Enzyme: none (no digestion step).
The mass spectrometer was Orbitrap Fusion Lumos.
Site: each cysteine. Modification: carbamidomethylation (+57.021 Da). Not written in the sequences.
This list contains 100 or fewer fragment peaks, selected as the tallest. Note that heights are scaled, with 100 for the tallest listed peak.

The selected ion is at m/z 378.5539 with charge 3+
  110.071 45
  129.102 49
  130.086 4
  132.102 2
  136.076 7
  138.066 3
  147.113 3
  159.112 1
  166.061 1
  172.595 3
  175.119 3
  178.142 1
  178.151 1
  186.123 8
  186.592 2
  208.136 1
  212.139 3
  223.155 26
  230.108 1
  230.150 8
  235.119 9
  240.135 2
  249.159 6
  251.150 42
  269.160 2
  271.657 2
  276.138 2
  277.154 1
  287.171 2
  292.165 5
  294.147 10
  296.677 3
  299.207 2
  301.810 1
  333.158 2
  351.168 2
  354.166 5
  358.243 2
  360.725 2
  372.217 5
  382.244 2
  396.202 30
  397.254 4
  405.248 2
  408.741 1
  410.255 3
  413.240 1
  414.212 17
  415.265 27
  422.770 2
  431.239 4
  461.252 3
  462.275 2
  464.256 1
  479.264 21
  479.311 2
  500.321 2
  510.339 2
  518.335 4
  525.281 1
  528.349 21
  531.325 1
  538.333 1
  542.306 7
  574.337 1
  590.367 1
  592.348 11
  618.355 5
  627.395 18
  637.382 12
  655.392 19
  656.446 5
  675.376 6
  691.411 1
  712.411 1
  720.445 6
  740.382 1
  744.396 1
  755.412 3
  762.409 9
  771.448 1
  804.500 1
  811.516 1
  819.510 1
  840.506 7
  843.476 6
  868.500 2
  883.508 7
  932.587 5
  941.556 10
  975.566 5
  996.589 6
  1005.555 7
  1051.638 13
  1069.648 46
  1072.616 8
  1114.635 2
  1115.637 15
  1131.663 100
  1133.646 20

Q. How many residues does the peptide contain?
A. 9 residues long.

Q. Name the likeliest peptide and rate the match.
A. HLYKLGKM(+15.99)K - high

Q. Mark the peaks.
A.
* 110.071 = immonium H
* 129.102 = y1-H2O+
* 130.086 = y1-NH3+
* 136.076 = immonium Y
* 147.113 = y1+
* 208.136 = y4-CH4SO++
* 223.155 = a2+
* 230.150 = y2-CH4SO+
* 240.135 = y4++
* 251.150 = b2+
* 271.657 = b4++
* 276.138 = y2-H2O+
* 294.147 = y2+
* 296.677 = y5++
* 299.207 = KLG internal
* 333.158 = GKM(+15.99) internal
* 358.243 = y3-CH4SO+
* 360.725 = y6++
* 396.202 = b3-H2O+
* 405.248 = LYK internal
* 414.212 = b3+
* 415.265 = y4-CH4SO+
* 461.252 = y4-H2O+
* 479.264 = y4+
* 518.335 = LYKL internal
* 525.281 = b4-NH3+
* 528.349 = y5-CH4SO+
* 542.306 = b4+
* 592.348 = y5+
* 627.395 = a5+
* 637.382 = b5-H2O+
* 655.392 = b5+
* 656.446 = y6-CH4SO+
* 712.411 = b6+
* 720.445 = y6+
* 819.510 = y7-CH4SO+
* 840.506 = b7+
* 883.508 = y7+
* 932.587 = y8-CH4SO+
* 996.589 = y8+
* 1133.646 = precursor+
Probable co-eluting peptide: HPHSGSGRSVL/3 at m/z 378.53, with y1+ 132.102, b2+ 235.119, y5+ 531.325, y6+ 618.355, y7+ 675.376, y8+ 762.409